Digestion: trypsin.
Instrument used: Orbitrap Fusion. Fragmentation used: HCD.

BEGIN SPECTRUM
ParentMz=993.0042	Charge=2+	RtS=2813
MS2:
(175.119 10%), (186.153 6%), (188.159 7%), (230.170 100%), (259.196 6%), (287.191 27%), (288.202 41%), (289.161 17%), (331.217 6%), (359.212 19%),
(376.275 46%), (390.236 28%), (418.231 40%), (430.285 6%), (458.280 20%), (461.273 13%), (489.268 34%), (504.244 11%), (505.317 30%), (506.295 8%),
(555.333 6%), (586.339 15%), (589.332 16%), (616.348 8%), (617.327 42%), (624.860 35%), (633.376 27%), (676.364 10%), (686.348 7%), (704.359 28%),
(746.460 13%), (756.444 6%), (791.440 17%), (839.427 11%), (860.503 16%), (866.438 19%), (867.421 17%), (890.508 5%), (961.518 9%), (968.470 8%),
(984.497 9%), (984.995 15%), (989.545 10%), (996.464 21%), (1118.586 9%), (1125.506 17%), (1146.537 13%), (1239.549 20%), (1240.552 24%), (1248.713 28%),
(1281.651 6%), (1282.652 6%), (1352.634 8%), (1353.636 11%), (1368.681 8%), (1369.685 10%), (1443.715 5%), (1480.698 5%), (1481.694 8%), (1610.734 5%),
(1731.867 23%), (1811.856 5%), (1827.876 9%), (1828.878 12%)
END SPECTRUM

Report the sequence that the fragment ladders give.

The 2+ precursor ion, m/z 993.0042, has neutral mass 1983.994 Da.

y-ion ladder, read starting at the C-terminus, from H2O plus a proton (19.018):
y1 376.275: +357.257 = K(+229.16)
y2 505.317: +129.042 = E
y3 633.376: +128.059 = Q
y4 746.460: +113.084 = L/I
y5 860.503: +114.043 = N
y6 989.545: +129.042 = E
y7 1118.586: +129.041 = E
y8 1281.651: +163.065 = Y
y9 1368.681: +87.030 = S
Intact peptide (MH+) less the final y ion: 616.32 = residues not identified by this step

We read the b series from the N-terminus, starting from a proton (1.007):
b1 287.191: +286.184 = G with the terminal +229.16
b2 418.231: +131.040 = M
b3 489.268: +71.037 = A
b4 617.327: +128.059 = Q
b5 704.359: +87.032 = S
b6 867.421: +163.062 = Y
b7 996.464: +129.043 = E
b8 1125.506: +129.042 = E
b9 1239.549: +114.043 = N
b10 1352.634: +113.085 = L/I
b11 1480.698: +128.064 = Q
Interval from the last b ion to the full peptide (MH+ less H2O): 486.29 = a gap that may be E + K(+229.16) (this step gives no order)

Matched to [TMT6plex]-GMAQSYEENLQEK[TMT6plex], 1983.998 Da calc. These steps cannot tell L from I.

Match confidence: 0.99
Annotated peaks: 230.170 cleaved tag, 259.196 a(1), 287.191 b(1), 376.275 y(1), 390.236 a(2), 418.231 b(2), 461.273 a(3), 489.268 b(3), 505.317 y(2), 589.332 a(4), 616.348 y(3)-NH3, 617.327 b(4), 633.376 y(3), 676.364 a(5), 686.348 b(5)-H2O, 704.359 b(5), 746.460 y(4), 839.427 a(6), 860.503 y(5), 867.421 b(6), 968.470 a(7), 984.497 p-NH3++, 984.995 p-NH3++ M+1, 989.545 y(6), 996.464 b(7), 1118.586 y(7), 1125.506 b(8), 1239.549 b(9), 1240.552 b(9) M+1, 1281.651 y(8), 1282.652 y(8) M+1, 1352.634 b(10), 1353.636 b(10) M+1, 1368.681 y(9), 1369.685 y(9) M+1, 1480.698 b(11), 1481.694 b(11) M+1